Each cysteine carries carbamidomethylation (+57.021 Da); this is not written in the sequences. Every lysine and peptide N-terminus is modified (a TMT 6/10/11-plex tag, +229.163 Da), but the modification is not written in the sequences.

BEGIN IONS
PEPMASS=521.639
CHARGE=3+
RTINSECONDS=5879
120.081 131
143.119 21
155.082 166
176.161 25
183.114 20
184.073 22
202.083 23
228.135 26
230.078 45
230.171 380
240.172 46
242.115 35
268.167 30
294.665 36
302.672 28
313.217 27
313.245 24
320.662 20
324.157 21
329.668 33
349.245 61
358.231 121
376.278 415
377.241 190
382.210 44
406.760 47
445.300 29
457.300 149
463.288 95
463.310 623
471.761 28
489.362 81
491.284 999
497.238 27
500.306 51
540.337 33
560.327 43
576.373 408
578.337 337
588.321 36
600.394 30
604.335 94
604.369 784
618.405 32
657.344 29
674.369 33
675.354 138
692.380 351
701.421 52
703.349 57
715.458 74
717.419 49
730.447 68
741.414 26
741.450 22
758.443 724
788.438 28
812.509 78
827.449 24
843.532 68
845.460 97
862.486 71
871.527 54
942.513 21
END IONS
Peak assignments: y1 (376.278), y2 (463.310), y3 (578.337), y4 (692.380), y6 (862.486), b1 (377.241), b2 (491.284), b3 (604.369), b4 (701.421), b5 (758.443), b6 (871.527), y2-H2O (445.300), y3-H2O (560.327), y4-H2O (674.369), y4-NH3 (675.354), y5-NH3 (788.438), y6-NH3 (845.460), y7-NH3 (942.513), y7-NH3 2+ (471.761), b5-NH3 (741.414), a1 (349.245), a2 (463.288), a3 (576.373), a5 (730.447), a6 (843.532), internal-PG (155.082), internal-ND-CO (202.083), internal-NL (228.135), internal-ND (230.078), internal-LPG (268.167), internal-NLPG (382.210), internal-PGLND (497.238), immonium F (120.081), whole tag (230.171)
Plausible peptides:
1. FNLPGLNDSK, 99%
Explained intensity: 83%; Cleavages seen: 9 of 9; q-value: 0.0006; Source protein: Ribonuclease HII (rnhB, B8FRK8); Residues: 101-110; Taxon: Desulfitobacterium hafniense; Order not fixed by the main ion series: none

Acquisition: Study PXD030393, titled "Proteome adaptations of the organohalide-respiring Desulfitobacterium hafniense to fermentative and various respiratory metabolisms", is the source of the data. Taxon: Desulfitobacterium hafniense DCB-2. The sample: strain: DCB-2; material: cells; extract: OFF-Gel peptide fraction; fraction: 06. The enzyme used for digestion was trypsin. Precursors were fragmented using HCD; instrument: Orbitrap Fusion Lumos.